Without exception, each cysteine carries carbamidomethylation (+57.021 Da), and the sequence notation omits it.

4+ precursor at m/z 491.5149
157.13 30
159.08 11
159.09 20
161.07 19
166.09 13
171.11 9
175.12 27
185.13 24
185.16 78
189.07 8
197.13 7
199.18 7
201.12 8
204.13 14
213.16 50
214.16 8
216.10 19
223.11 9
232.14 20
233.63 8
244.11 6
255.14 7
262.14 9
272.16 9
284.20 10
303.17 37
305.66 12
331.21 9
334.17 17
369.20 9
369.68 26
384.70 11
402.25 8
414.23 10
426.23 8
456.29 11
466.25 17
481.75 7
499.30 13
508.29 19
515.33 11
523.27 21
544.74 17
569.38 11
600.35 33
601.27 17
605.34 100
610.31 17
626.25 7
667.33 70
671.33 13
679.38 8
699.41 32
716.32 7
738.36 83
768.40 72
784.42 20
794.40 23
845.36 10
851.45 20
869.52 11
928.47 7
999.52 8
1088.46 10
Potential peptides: {"IAADKGLDLSQIAGSGPHGR": "99%"}
Monoisotopic mass: 1962.0283 Da | Share of listed intensity explained: 37% | Backbone bonds with an ion: 11 of 19 | Taxon: Ruegeria pomeroyi | Observed mass: 1962.030 Da | Residues the ladder does not order: I1-A2, A3-D8, L9-Q11
Matched peaks:
157.13 a2
175.12 y1
185.13 b2
216.10 int AGS
232.14 y2
233.63 y4++
262.14 y5++
305.66 y6++
334.17 y7++
369.20 y3
369.68 y8++
414.23 int DKGL
426.23 y9++
466.25 y4
481.75 y10-NH3++
523.27 y5
610.31 y6
667.33 y7
738.36 y8
784.42 b8
851.45 y9

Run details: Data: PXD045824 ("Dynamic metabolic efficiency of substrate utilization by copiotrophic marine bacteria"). The study covers Alteromonas macleodii and Ruegeria pomeroyi DSS-3. Recorded for this sample: strain: DSS-3; material: cells; medium: glucose + acetate. The proteins underwent trypsin digestion. Tandem mass spectra were obtained on Orbitrap Fusion.